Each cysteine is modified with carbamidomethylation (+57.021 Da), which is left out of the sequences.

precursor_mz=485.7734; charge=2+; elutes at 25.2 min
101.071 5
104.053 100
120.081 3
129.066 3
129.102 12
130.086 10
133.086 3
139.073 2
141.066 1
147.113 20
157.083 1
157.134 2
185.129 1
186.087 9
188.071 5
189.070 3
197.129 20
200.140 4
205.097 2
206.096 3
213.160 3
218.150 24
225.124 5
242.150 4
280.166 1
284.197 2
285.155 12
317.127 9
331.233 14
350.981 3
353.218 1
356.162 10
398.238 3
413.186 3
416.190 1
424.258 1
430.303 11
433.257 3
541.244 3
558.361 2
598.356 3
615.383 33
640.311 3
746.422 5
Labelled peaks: 147.113 is y1, 218.150 is y2, 331.233 is y3, 430.303 is y4, 558.361 is y5, 615.383 is y6, 746.422 is y7, 225.124 is b2, 356.162 is b3, 413.186 is b4, 541.244 is b5, 640.311 is b6, 129.102 is y1-H2O, 130.086 is y1-NH3, 200.140 is y2-H2O, 598.356 is y6-NH3, 197.129 is a2, 157.134 is internal-LA-CO, 185.129 is internal-LA, 186.087 is internal-GQ, 189.070 is internal-MG, 213.160 is internal-VL, 284.197 is internal-VLA, 285.155 is internal-GQV, 317.127 is internal-MGQ, 398.238 is internal-GQVL, 101.071 is immonium Q, 104.053 is immonium M
Putative IDs:
  (pyro)-QLMGQVLAK | 99%
Modifications: cyclisation to pyroglutamate on the N-terminus; Calculated monoisotopic mass: 969.5317 Da; Share of listed intensity explained: 90%; Neutral mass: 969.532 Da; Order not shown by the fragments: Q1-L2

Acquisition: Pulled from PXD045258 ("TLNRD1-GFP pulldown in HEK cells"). The sample was taken from Homo sapiens. Experimental condition: strain: HEK293T; material: cell lysate; genotype: transient expression of GFP; treatment: GFP bait (control); medium: DMEM with 10% fetal bovine serum; extract: GFP-Trap pulldown. The peptides come from proteins digested with trypsin. Tandem mass spectra were obtained on Orbitrap Fusion Lumos by means of HCD fragmentation.